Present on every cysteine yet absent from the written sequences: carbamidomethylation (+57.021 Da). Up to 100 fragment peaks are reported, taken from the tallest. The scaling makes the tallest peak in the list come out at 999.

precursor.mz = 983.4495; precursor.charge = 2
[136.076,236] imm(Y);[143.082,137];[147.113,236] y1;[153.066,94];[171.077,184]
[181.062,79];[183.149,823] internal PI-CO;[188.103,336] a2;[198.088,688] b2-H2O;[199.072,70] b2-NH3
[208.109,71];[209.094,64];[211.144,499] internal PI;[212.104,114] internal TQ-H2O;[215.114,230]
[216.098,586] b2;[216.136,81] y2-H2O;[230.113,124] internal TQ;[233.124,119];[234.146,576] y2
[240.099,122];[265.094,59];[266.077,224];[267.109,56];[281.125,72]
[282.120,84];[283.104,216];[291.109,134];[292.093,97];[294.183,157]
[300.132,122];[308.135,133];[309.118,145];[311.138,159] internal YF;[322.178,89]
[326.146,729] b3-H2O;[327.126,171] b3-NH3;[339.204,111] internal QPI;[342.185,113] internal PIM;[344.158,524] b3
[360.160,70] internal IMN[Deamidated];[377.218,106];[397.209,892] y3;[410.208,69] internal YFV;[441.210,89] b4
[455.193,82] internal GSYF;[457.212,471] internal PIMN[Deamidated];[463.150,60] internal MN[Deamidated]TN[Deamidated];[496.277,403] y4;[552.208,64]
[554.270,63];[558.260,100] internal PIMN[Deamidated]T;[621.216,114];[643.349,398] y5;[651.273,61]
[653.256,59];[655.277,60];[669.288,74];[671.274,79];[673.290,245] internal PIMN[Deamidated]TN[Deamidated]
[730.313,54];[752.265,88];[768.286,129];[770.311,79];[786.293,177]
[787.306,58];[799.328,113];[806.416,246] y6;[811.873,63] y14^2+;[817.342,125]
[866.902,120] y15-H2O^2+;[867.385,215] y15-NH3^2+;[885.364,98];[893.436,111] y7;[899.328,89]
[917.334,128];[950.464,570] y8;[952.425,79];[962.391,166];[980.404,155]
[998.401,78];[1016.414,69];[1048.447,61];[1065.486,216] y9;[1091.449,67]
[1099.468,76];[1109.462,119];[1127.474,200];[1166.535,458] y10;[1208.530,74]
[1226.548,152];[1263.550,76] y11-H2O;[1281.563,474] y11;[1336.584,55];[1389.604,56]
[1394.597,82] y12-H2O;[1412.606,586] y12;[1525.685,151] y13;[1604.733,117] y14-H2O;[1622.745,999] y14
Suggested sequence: NTQPIMN[Deamidated]TN[Deamidated]GSYFVYSK
Posterior probability: 99%
Mods: deamidation on N7 and deamidation on N9 | Elemental formula: C87H128N20O30S | Theoretical neutral mass: 1964.8826 Da | Mass error: +0.9 ppm | Intensity explained: 70% | Observed mass: 1964.884 Da | Order taken from the database: N1-T2

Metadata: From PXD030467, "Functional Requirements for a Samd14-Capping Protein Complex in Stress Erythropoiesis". HA-agarose pulldown from NP-40 lysates, SDS-PAGE in-gel reduction, alkylation, trypsin digestion; LC-MS/MS on a 2 h gradient, Waters CSH C18 column, U3000 nanoRSLC coupled to Q Exactive HF. The sample: organism: Mus musculus; material: G1E-ΔEnh cells, anti-HA pulldown.